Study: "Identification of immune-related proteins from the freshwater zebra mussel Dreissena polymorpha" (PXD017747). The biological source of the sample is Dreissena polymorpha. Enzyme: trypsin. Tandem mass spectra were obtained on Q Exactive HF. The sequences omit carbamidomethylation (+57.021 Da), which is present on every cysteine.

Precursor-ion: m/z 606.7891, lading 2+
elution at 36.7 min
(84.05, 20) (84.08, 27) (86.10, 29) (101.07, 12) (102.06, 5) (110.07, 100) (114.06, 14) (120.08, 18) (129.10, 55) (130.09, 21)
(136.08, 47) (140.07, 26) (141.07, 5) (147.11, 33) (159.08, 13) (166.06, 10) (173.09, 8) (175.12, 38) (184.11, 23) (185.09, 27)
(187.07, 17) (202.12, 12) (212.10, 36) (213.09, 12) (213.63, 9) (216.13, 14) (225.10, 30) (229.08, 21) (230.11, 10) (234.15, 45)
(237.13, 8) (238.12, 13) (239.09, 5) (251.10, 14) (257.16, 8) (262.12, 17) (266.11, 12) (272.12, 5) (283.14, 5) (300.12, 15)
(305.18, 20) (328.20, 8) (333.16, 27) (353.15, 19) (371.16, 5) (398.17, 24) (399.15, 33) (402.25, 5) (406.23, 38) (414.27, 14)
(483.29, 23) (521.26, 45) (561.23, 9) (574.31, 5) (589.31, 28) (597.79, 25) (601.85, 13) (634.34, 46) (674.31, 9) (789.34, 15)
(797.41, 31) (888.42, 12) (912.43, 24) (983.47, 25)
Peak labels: y1-H2O 129.10 | immonium Y 136.08 | y6 634.34 | y2 234.15 | y5 521.26 | y4 406.23 | b2-H2O 212.10 | b4-NH3 399.15 | y1 147.11 | y7 797.41 | immonium L/I 86.10 | immonium K-NH3 84.08 | y9 983.47 | p-H2O^2 597.79 | b4-H2O 398.17 | y8 912.43 | y1-NH3 130.09 | immonium Q-NH3 84.05 | y3 305.18 | int(AD) 187.07 | b7-H2O 789.34 | y2-H2O 216.13 | int(AS) 159.08 | a1 101.07 | b2-NH3 213.09 | a2 202.12 | b2 230.11 | b5-H2O 561.23 | b6-H2O 674.31 | int(TA) 173.09 | int(AS-H2O) 141.07 | b3-H2O 283.14
Ranking:
  QTADYLDTASK | 99%
PTMs: none
Elemental formula: C51H81N13O21
Calculated monoisotopic mass: 1211.5670 Da
Precursor mass error: -2.8 ppm
Explained intensity: 57%
Backbone bonds with an ion: 9 of 10
Protein's organism: Dreissena polymorpha
Neutral mass: 1211.564 Da
Stretches of unproven order: Q1-T2